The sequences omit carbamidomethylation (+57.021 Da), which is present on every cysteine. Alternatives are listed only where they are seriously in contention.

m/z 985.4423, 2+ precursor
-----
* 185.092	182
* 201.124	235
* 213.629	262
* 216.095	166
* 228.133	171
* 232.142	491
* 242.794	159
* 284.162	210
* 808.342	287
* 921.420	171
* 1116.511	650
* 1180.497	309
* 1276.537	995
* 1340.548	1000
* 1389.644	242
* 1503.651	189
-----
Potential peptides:
1. VTTTNICGSDLHM[Oxidation]YEGR, probability 90%
Mods: oxidation on M13; Molecular formula: C80H128N24O30S2; Bonds covered: 6 of 16; Measured neutral mass: 1968.870 Da
Fragment matches:
b2	201.12
internal NI	228.13
y2	232.14
b3-H2O	284.16
y6	808.34
y7	921.42
y10-CH4SO	1116.51
y10	1180.50
y11-CH4SO	1276.54
y11	1340.55

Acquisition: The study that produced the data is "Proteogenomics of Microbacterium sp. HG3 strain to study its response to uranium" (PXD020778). The origin of the sample is Microbacterium sp. The sample: strain: HG3. Proteolysis was carried out with trypsin. Tandem mass spectra were obtained on Q Exactive HF.